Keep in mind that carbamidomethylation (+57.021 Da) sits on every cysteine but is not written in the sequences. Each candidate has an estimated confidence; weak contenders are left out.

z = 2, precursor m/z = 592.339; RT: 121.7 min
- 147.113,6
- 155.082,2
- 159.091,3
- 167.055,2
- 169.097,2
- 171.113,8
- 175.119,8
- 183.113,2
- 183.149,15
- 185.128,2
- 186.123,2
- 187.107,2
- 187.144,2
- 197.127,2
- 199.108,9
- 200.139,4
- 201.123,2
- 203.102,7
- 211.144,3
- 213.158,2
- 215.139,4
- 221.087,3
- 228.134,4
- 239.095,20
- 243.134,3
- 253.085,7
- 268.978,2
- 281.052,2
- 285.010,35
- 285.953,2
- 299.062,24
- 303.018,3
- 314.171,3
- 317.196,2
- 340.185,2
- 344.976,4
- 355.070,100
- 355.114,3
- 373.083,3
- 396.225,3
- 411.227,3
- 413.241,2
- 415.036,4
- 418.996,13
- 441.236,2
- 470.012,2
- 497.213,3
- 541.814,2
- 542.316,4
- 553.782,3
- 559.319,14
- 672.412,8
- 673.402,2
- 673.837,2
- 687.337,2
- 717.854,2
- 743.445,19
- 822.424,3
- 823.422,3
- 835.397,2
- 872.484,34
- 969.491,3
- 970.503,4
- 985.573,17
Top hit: TPIEAIIEAAR
How sure: 99%
Alternative assignments: none
Chemical formula: C52H90N14O17
Monoisotopic mass: 1182.6608 Da
Matched intensity: 29%
Bonds covered: 8 of 10
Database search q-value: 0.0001
Protein: Multidrug resistance protein MdtF (mdtF, Q8X3J5)
Order not fixed by the main ion series: I7-E8
What each peak is:
- y(1), 175.12
- y(3), 317.20
- y(5), 559.32
- y(6), 672.41
- y(7), 743.45
- y(8), 872.48
- y(9), 985.57
- y(10)++, 541.81
- b(2), 199.11
- b(4), 441.24
- a(2), 171.11
- a(4), 413.24
- internal-IEA, 314.17
- internal-PIE, 340.19
- internal-PIEA, 411.23

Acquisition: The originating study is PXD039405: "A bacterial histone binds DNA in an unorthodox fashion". Sample conditions: organism: Bdellovibrio bacteriovorus; material: cells; extract: whole cell extract; method: Q Exactive, HCD, 120 min gradient. The peptides result from digestion with trypsin. The fragmentation method was HCD.